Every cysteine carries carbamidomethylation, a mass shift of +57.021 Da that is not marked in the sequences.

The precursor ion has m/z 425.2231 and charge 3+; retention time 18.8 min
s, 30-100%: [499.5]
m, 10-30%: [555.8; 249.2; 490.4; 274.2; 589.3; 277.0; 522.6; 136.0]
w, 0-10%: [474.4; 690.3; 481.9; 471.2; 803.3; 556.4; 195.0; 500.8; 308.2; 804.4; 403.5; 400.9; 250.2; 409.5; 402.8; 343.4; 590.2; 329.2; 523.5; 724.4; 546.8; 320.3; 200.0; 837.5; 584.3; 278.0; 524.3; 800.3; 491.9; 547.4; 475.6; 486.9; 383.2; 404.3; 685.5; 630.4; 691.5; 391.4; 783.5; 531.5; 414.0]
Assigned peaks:
- 499.5: y9++
- 555.8: y10++
- 249.2: a2
- 490.4: y9-H2O++
- 274.2: y2
- 589.3: y5
- 277.0: b2
- 136.0: Imm-Y
- 474.4: y4
- 690.3: y6
- 471.2: b4
- 803.3: y7
- 500.8: b9++
- 804.4: y7 13C
- 400.9: b7++
- 590.2: y5 13C
Ranking:
1. YLGHITDAEVR - 99%
Mods: none; Chemical formula: C56H88N16O18; Monoisotopic mass: 1272.6463 Da; Explained intensity: 77%; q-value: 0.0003; Protein's organism: Acetobacterium wieringae; Observed mass: 1272.647 Da

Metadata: The study covers Acetobacterium wieringae and Anaerotignum neopropionicum DSM 3847. The sample: strain: Acetobacterium wieringae strain JM + Anaerotignum neopropionicum DSM 3847; material: cell pellet; treatment: carbon monoxide with 20 mM acetate; medium: basal medium with 1 mM formate, 0.1 g/L yeast extract, 20 mM acetate, CO/N2/CO2 (50:30:20) headspace; time: day 4; extract: SDS lysate, in-gel trypsin digest; fraction: gel slice 1. Proteins were digested with trypsin. Recorded with CID fragmentation (instrument: LTQ Orbitrap). Expect fragment mass errors of up to 0.5 m/z.